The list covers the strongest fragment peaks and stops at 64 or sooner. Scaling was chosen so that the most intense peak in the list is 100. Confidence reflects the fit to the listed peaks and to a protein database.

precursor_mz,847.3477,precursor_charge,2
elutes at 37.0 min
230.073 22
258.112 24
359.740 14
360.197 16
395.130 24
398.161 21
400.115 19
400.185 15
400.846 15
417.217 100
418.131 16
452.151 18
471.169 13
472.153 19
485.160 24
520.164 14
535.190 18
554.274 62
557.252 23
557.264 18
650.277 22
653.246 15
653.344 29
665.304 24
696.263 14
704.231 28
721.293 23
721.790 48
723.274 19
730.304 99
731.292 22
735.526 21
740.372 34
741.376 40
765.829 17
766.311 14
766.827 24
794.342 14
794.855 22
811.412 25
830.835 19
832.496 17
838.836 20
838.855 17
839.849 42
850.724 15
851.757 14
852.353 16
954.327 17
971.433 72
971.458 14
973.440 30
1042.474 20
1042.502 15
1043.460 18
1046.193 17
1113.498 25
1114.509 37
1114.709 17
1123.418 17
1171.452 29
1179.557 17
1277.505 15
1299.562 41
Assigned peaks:
360.197: y3 +ANR
417.217: y4 +G
554.274: y5 +H
653.344: y6 +V
740.372: y7 +S
811.412: y8 +A
971.458: y9 +C[+57.0215]
1042.474: y10 +A
1113.498: y11 +A
557.264: y11^2+
1299.562: y13 +GE
730.304: y14^2+ +C[+57.0215]
765.829: y15^2+ +A
395.130: b3 +YAC[+57.0215]
452.151: b4 +G
723.274: b7 +EAA
954.327: b9 +C[+57.0215]A
1277.505: b12 +SVH
400.185: y4-17
721.293: y14-18^2+
721.790: y14-17^2+
838.855: prec-17^2+
Interpretation: YAC[+57.0215]GEAAC[+57.0215]ASVHGANR
Est. probability: 99%
Formula: C67H104N24O24S2 | Calculated mass: 1692.7097 Da | Error: -17.0 ppm | Bond coverage: 13 of 15 | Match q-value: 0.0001 | Specificity: one end was not made by the enzyme

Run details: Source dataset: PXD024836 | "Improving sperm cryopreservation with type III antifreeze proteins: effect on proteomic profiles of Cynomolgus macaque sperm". Washed sperm were sonicated in lysis buffer, and protein was quantified by BCA and digested with trypsin. Peptides were separated on a 25 cm C18 column with a nanoElute UHPLC and analysed label-free on a timsTOF Pro in PASEF mode. Sample conditions: organism: Macaca fascicularis; material: sperm. Proteins were cut into peptides with trypsin. Measurements were performed with timsTOF Pro as the instrument.